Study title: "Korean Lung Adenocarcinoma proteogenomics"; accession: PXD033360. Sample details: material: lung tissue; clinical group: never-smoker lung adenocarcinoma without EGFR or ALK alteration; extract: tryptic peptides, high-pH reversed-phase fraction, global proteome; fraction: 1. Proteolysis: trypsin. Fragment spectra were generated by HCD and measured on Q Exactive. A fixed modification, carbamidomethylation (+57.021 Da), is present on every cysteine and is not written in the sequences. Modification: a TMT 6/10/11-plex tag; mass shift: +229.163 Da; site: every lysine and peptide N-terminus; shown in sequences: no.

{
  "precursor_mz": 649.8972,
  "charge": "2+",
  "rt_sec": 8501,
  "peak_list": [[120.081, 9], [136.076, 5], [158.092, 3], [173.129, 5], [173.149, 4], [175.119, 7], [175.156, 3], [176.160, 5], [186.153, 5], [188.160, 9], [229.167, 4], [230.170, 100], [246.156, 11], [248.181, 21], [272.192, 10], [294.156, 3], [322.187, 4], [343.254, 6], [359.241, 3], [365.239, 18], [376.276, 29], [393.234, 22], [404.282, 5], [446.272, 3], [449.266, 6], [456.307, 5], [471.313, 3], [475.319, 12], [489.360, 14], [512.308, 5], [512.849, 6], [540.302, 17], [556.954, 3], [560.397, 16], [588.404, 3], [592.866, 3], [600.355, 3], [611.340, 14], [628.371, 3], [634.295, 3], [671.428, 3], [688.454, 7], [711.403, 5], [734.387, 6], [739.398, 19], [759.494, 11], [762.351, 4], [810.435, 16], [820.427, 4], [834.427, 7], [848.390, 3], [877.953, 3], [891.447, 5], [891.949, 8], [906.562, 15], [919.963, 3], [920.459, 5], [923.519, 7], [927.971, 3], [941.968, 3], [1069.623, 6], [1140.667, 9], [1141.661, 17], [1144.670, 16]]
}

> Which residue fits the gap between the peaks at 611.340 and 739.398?
The difference is 128.058, which corresponds to glutamine (Q), residue mass 128.059.

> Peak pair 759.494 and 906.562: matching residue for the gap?
The residue mass of phenylalanine (F) is 147.068, which matches the gap of 147.068.

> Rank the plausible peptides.
YFAQALK 99%

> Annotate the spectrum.
120.081: immonium F, 136.076: immonium Y, 230.170: whole tag, 365.239: a1, 376.276: y1, 393.234: b1, 489.360: y2, 512.308: a2, 540.302: b2, 560.397: y3, 611.340: b3, 671.428: y4-NH3, 688.454: y4, 711.403: a4, 739.398: b4, 759.494: y5, 810.435: b5, 906.562: y6, 923.519: b6

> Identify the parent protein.
ER membrane protein complex subunit 2 (EMC2, Q15006), residues 214 to 220.

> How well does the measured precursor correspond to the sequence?
Theory gives m/z 649.8973; the error is then -0.1 ppm.